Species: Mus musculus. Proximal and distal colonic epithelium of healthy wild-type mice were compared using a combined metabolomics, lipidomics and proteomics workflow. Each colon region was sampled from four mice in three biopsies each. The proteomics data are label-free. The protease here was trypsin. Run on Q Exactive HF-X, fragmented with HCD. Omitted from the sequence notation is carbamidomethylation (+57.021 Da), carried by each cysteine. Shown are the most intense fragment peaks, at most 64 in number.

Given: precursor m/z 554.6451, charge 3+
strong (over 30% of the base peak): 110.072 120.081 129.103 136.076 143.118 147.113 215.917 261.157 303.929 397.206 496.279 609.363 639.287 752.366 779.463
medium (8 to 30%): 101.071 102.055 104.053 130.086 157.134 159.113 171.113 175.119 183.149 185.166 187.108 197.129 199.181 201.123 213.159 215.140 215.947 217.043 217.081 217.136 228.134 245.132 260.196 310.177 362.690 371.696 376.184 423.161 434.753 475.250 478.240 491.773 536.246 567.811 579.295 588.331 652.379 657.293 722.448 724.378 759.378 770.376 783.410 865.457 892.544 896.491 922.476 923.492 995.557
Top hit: EGANREILGIIVSYK (99%)
PTMs: none; Elemental formula: C74H124N20O23; Bond coverage: 9 of 14; Organism: Mus musculus; Observed mass: 1660.913 Da; Order not fixed by the main ion series: E1-E6
Peaks accounted for: 102.055 [a(1)] | 129.103 [y(1)-H2O] | 130.086 [y(1)-NH3] | 136.076 [immonium Y] | 147.113 [y(1)] | 310.177 [y(2)] | 397.206 [y(3)] | 496.279 [y(4)] | 609.363 [y(5)] | 639.287 [b(6)-H2O] | 657.293 [b(6)] | 722.448 [y(6)] | 752.366 [b(7)-H2O] | 770.376 [b(7)] | 779.463 [y(7)] | 865.457 [b(8)-H2O] | 892.544 [y(8)] | 922.476 [b(9)-H2O]